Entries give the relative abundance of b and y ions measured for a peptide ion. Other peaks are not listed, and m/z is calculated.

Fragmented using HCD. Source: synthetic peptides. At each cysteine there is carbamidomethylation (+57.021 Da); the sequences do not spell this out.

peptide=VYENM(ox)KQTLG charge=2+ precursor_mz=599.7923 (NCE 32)
[189.123,43%] y2
[263.139,100%] b2
[290.171,5%] y3
[392.182,16%] b3
[404.205,5%] y7++
[418.230,5%] y4
[455.210,8%] b7++
[505.734,22%] b8++
[506.225,11%] b4
[546.325,27%] y5
[550.258,8%] y9++
[653.260,11%] b5
[693.360,11%] y6
[781.355,8%] b6
[807.403,27%] y7
[909.413,14%] b7
[936.445,35%] y8
[1010.461,24%] b8
[1099.509,8%] y9

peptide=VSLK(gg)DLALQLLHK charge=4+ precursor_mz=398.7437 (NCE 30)
[147.113,25%] y1
[187.108,35%] b2
[284.172,88%] y2
[300.192,5%] b3
[319.703,8%] y5++
[376.245,38%] y6++
[397.256,49%] y3
[411.763,34%] y7++
[468.305,14%] y8++
[510.340,86%] y4
[525.819,13%] y9++
[598.356,14%] b10++
[638.398,100%] y5
[646.888,13%] y10++
[657.357,11%] b5
[751.482,57%] y6
[822.520,39%] y7
[841.478,6%] b7
[935.604,9%] y8
[1050.631,14%] y9

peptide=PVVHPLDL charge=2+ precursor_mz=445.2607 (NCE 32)
[132.102,34%] y1
[197.128,38%] b2
[247.129,33%] y2
[265.658,20%] b5++
[296.197,19%] b3
[322.200,8%] b6++
[360.213,6%] y3
[379.713,45%] b7++
[433.256,100%] b4
[457.266,73%] y4
[530.309,20%] b5
[594.325,10%] y5
[643.393,13%] b6
[693.393,12%] y6
[758.420,15%] b7
[792.461,20%] y7

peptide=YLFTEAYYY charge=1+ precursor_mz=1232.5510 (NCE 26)
[277.155,22%] b2
[345.145,11%] y2
[424.223,14%] b3
[525.271,18%] b4
[654.313,22%] b5
[725.350,100%] b6
[888.414,42%] b7
[1051.477,28%] b8

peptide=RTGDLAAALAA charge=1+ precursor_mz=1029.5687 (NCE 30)
[430.204,100%] b4
[543.289,5%] b5
[614.326,5%] b6
[685.363,7%] b7
[756.400,5%] b8
[869.484,4%] b9
[940.521,12%] b10

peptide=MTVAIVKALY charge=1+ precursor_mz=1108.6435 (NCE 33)
[182.081,4%] y1
[233.095,5%] b2
[332.164,30%] b3
[403.201,100%] b4
[494.297,35%] y4
[516.285,55%] b5
[593.366,12%] y5
[615.353,18%] b6
[743.448,6%] b7
[814.486,83%] b8
[927.570,19%] b9

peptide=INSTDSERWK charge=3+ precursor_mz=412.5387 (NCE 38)
[147.113,21%] y1
[228.134,6%] b2
[245.150,1%] y3++
[309.672,1%] y4++
[333.192,18%] y2
[353.188,23%] y5++
[410.701,13%] y6++
[452.212,7%] b8++
[461.225,12%] y7++
[489.293,46%] y3
[504.741,6%] y8++
[618.336,22%] y4
[705.368,100%] y5
[820.395,88%] y6
[921.442,31%] y7
[1008.474,10%] y8

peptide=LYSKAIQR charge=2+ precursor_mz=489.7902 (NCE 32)
[175.119,15%] y1
[277.155,13%] b2
[303.178,4%] y2
[308.200,6%] y5++
[351.716,23%] y6++
[364.187,3%] b3
[416.262,13%] y3
[433.248,33%] y7++
[487.299,46%] y4
[563.319,86%] b5
[615.394,21%] y5
[702.426,100%] y6
[865.489,17%] y7

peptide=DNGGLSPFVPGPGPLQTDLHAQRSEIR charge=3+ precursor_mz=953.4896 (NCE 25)
[288.203,2%] y2
[344.120,3%] b4
[457.204,2%] b5
[544.236,4%] b6
[788.357,1%] b8
[887.426,5%] b9
[909.484,3%] y16++
[937.995,3%] y17++
[986.522,100%] y18++
[1036.056,6%] y19++
[1109.617,5%] y9
[1158.116,44%] y21++
[1201.632,16%] y22++

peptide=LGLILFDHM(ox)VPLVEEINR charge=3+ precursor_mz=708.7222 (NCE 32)
[171.113,15%] b2
[175.119,8%] y1
[284.197,65%] b3
[289.162,7%] y2
[397.281,21%] b4
[402.246,13%] y3
[455.263,2%] b8++
[485.272,22%] y8++
[510.365,4%] b5
[528.781,7%] b9++
[531.289,24%] y4
[578.315,4%] b10++
[626.842,3%] b11++
[660.331,49%] y5
[676.853,13%] y11++
[734.367,5%] y12++
[759.400,53%] y6
[797.439,1%] b14++
[807.901,10%] y13++
[864.443,23%] y14++
[872.484,19%] y7
[909.519,4%] b8
[920.985,12%] y15++
[969.536,100%] y8
[975.524,2%] b17++
[977.527,3%] y16++
[1006.038,11%] y17++
[1056.555,9%] b9
[1068.605,14%] y9
[1155.623,15%] b10
[1215.640,5%] y10
[1365.760,2%] b12

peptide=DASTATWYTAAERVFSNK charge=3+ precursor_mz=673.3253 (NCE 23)
[147.113,2%] y1
[187.071,35%] b2
[261.156,2%] y2
[274.103,14%] b3
[348.188,2%] y3
[375.151,4%] b4
[446.188,6%] b5
[547.236,3%] b6
[561.799,5%] y10++
[643.330,20%] y11++
[736.370,35%] y12++
[786.894,75%] y13++
[822.412,68%] y14++
[872.936,56%] y15++
[916.452,100%] y16++
[950.505,1%] y8
[1021.543,2%] y9